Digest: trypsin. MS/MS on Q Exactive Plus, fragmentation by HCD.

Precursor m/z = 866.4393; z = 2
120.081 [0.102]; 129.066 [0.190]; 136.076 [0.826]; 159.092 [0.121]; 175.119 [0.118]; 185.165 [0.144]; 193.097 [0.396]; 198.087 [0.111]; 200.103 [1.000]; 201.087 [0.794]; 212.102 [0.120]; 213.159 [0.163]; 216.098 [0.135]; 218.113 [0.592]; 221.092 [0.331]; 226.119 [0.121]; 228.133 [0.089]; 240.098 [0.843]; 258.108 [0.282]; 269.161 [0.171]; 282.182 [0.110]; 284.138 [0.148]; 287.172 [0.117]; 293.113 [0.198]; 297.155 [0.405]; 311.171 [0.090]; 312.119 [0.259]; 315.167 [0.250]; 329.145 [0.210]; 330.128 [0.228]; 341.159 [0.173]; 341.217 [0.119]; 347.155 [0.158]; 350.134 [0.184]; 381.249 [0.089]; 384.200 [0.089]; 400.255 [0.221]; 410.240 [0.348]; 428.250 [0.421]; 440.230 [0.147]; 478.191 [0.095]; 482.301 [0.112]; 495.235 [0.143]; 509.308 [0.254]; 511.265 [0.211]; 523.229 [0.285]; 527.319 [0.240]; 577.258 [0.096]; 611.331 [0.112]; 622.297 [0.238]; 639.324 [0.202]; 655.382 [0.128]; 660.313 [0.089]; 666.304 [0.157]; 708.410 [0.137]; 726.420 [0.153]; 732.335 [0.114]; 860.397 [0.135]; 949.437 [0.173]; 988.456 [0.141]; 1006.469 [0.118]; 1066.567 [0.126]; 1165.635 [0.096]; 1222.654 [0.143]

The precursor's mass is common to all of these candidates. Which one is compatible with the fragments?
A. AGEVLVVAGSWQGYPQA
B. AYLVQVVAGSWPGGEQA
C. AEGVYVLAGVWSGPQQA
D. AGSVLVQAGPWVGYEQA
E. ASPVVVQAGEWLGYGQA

Answer: D
Series b and y, matched ions: 4 for A, 2 for B, 3 for C, 15 for D and 1 for E.

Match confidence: high
Fragment annotation: 200.10 [y2-H2O]; 240.10 [EQ-H2O internal]; 136.08 [immonium Y]; 201.09 [y2-NH3]; 218.11 [y2]; 428.25 [b5]; 297.16 [b4-H2O]; 193.10 [GY-CO internal]; 410.24 [b5-H2O]; 221.09 [GY internal]; 258.11 [EQ internal]; 509.31 [b6-H2O]; 315.17 [b4]; 527.32 [b6]; 330.13 [y3-NH3]; 400.26 [a5]; 329.15 [y3-H2O]; 293.11 [YE internal]; 129.07 [b2]; 350.13 [GYE internal]; 949.44 [y8]; 341.16 [GPW internal]; 213.16 [VL internal]; 347.16 [y3]; 666.30 [y6]; 726.42 [b8]; 284.14 [PW internal]; 440.23 [GPWV internal]; 185.17 [VL-CO internal]; 1222.65 [b13]; 988.46 [y9-H2O]; 708.41 [b8-H2O]; 216.10 [b3]; 655.38 [b7]; 1066.57 [b11]; 226.12 [AGP internal]; 159.09 [immonium W]; 341.22 [LVQ internal]; 1006.47 [y9]; 287.17 [a4]; 732.34 [PWVGYE internal]; 198.09 [b3-H2O]; 1165.64 [b12]; 478.19 [GYEQ internal]; 228.13 [VQ internal]